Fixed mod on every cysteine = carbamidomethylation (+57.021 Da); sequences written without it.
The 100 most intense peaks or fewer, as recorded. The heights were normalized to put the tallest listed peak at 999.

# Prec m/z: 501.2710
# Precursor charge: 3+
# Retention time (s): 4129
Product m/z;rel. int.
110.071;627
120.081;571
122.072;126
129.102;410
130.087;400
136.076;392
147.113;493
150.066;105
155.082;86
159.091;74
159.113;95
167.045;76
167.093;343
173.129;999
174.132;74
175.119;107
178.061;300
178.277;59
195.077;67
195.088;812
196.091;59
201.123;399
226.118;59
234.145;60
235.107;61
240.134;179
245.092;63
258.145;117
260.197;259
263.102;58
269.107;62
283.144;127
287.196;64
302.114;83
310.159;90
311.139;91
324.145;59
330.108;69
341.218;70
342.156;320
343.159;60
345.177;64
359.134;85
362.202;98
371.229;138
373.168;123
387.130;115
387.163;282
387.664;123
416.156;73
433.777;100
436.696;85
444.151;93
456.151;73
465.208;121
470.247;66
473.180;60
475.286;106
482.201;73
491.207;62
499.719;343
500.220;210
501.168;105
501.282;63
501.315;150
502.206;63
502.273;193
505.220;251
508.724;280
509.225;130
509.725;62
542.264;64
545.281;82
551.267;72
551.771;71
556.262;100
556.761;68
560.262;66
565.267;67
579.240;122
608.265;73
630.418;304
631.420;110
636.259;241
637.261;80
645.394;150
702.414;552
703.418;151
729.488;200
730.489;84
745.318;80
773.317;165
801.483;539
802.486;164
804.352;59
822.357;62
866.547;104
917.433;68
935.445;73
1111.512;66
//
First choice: GHFYMHVGSLLLK
Estimated confidence: 99%
PTMs: none | Formula: C71H108N18O16S | Matched intensity: 53% | Cleavages seen: 11 of 12 | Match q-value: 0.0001 | Protein match: E3 SUMO-protein ligase RanBP2 (Ranbp2, Q9ERU9) | Species: Mus musculus | Residues whose order the peaks leave open: G1-H2
Fragment ions: [(110.071, "imm(H)"), (120.081, "imm(F)"), (129.102, "y1-H2O"), (130.087, "y1-NH3"), (136.076, "imm(Y)"), (147.113, "y1"), (167.093, "a2"), (195.088, "b2"), (196.091, "b2 13C"), (240.134, "internal-GSL-H2O"), (258.145, "internal-GSL"), (260.197, "y2"), (269.107, "internal-MH"), (283.144, "internal-FY-CO"), (311.139, "internal-FY"), (324.145, "b3-H2O"), (342.156, "b3"), (343.159, "b3 13C"), (371.229, "internal-GSLL"), (387.163, "b6++"), (387.664, "b6++ 13C"), (433.777, "y8++"), (436.696, "b7++"), (465.208, "b8++"), (505.220, "b4"), (508.724, "b9++"), (509.225, "b9++ 13C"), (509.725, "b9++ 13C2"), (556.262, "b10-H2O++"), (556.761, "b10-H2O++ 13C"), (565.267, "b10++"), (579.240, "internal-HFYM"), (608.265, "a5"), (630.418, "y6"), (631.420, "y6 13C"), (636.259, "b5"), (637.261, "b5 13C"), (729.488, "y7"), (730.489, "y7 13C"), (773.317, "b6"), (866.547, "y8"), (1111.512, "b10-H2O")]
Another precursor seems to contribute: SIVGGLLQSK/2 at m/z 501.30, with b2 201.123, y2 234.145, y3 362.202, y4 475.286, y6 645.394, y7 702.414, y8 801.483

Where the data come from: Species of origin: Mus musculus. Enzyme used for proteolysis: trypsin. Peptides were fragmented with HCD and the spectra were recorded on LTQ Orbitrap.